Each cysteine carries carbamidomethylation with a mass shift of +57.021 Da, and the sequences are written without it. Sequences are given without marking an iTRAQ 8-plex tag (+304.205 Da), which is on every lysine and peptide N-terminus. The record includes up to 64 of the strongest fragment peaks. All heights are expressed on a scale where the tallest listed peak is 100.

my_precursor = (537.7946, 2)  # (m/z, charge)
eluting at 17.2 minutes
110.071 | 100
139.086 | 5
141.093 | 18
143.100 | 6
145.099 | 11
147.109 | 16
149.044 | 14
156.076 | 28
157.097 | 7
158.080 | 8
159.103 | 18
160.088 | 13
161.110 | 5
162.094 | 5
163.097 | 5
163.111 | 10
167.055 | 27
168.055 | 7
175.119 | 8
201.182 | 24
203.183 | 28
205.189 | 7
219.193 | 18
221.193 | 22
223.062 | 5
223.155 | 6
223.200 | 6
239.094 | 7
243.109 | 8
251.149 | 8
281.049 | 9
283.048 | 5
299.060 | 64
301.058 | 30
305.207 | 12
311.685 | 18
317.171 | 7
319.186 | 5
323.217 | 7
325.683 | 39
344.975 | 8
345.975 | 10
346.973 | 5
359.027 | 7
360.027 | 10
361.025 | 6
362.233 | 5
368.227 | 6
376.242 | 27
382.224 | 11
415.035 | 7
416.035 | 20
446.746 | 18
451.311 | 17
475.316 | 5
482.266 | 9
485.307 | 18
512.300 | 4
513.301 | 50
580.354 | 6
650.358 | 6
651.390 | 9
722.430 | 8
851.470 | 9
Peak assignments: none made
Best hit: no confident match

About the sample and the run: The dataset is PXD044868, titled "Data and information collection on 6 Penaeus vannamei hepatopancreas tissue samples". Sample species: Penaeus vannamei. Sample details: material: hepatopancreas; treatment: white spot syndrome virus infection; time: 12 h post infection. Cleavage enzyme: trypsin. Note that the instrument was Q Exactive HF.